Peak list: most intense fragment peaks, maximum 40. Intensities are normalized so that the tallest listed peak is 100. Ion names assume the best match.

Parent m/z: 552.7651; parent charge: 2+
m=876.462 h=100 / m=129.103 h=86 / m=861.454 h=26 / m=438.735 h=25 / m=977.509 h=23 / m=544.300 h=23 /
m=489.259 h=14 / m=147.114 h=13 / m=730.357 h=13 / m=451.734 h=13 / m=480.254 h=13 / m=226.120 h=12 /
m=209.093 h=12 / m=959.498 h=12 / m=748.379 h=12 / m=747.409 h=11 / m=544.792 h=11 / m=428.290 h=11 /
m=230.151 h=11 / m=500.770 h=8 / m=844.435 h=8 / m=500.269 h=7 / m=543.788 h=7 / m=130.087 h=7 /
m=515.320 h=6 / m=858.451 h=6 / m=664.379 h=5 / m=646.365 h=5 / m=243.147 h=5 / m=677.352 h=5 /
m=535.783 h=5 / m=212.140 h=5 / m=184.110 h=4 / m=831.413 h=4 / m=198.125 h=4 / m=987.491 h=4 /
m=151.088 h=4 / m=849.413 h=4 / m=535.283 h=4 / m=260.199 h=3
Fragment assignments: {"y1-H2O": 129.103, "y1": 147.114, "y9++": 451.734, "y1-NH3": 130.087, "y7": 677.352}
Shortlist:
  SDPQTGSLGDK [strong, 90%]
Modifications: none; Intensity explained: 23%; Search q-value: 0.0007; Residues whose order the peaks leave open: S1-D2, P3-Q4, T5-D10
Likely co-fragmented peptide: NKNTMSPALK, charge 2, m/z 552.30; its peaks: b2 243.147, y2 260.199, y4 428.290, y5 515.320, y7 747.409, y8 861.454

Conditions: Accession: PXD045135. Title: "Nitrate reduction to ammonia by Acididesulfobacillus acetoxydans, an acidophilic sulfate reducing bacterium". The sample comes from Acididesulfobacillus acetoxydans. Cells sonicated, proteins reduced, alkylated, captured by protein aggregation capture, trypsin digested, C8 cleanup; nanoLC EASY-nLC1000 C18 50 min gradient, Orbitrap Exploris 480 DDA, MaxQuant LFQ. Proteolytic enzyme: trypsin. The fragmentation method was HCD, and the measurements were made on Orbitrap Exploris 480.